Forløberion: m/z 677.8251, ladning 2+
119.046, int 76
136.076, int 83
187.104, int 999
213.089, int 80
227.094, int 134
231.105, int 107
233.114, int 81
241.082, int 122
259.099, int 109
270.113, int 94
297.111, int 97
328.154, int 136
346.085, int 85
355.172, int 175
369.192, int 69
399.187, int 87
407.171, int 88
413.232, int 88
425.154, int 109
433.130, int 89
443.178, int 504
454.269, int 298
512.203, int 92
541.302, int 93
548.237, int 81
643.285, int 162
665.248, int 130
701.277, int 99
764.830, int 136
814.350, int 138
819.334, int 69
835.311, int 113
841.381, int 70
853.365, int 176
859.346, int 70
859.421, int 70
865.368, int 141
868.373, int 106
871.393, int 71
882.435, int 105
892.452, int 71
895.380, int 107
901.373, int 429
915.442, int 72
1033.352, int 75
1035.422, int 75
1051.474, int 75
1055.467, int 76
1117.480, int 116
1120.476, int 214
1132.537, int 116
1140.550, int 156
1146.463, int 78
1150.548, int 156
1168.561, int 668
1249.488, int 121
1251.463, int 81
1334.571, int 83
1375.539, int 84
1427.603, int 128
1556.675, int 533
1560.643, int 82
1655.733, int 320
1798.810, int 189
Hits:
- EEPETDLSPGLPA (very strong, 99%)
Chemical formula: C58H91N13O24
Precursor error: +4.2 ppm
Explained intensity: 42%
Bonds covered: 6 of 12
Taxon: Homo sapiens
Order not fixed by the main ion series: P3-D6, P9-G10, P12-A13
Peak labels: {"187.104": "y2", "231.105": "a2", "241.082": "b2-H2O", "259.099": "b2", "328.154": "a3", "443.178": "int. PETD", "454.269": "y5", "541.302": "y6", "701.277": "b6", "814.350": "b7", "901.373": "b8", "1055.467": "b10", "1140.550": "a11", "1150.548": "b11-H2O", "1168.561": "b11"}

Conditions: The sample was obtained from Homo sapiens. Sample details: run type: fraction series; strain: IHW09093; material: HLA-homozygous B lymphoblastoid cells; medium: RPMI with 15% fetal bovine serum and sodium pyruvate; extract: HLA-DQ-bound peptides (SPVL3 antibody affinity eluate); fraction: RP-HPLC fraction 20. No protease step here; the peptides were measured undigested. Measurements were performed with TripleTOF 5600 as the instrument.